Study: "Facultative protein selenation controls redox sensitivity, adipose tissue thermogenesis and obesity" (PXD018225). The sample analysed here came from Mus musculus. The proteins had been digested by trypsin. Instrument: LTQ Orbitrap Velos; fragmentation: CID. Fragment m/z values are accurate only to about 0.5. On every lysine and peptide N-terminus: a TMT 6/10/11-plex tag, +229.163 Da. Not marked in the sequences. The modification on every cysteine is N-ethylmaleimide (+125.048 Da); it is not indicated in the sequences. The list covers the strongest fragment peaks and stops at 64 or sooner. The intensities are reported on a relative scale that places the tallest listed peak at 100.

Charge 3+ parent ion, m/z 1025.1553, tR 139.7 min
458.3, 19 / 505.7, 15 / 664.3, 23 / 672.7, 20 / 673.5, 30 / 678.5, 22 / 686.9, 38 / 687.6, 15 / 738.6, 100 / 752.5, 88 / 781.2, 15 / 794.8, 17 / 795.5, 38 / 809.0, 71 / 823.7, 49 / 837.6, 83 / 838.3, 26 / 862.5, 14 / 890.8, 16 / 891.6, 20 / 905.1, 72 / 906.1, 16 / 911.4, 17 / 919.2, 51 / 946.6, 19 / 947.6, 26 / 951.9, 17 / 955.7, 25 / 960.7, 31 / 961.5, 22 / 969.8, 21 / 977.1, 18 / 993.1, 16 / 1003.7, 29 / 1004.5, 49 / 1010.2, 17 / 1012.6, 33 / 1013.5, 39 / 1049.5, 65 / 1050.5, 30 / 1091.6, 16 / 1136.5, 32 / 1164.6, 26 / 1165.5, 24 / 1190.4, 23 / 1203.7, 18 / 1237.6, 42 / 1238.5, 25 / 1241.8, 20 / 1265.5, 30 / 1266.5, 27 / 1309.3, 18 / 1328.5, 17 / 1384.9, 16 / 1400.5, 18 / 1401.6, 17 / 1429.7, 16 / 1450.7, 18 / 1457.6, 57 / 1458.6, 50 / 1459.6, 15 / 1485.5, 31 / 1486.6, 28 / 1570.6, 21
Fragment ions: -
Proposed sequence: none found
Observed mass: 3072.444 Da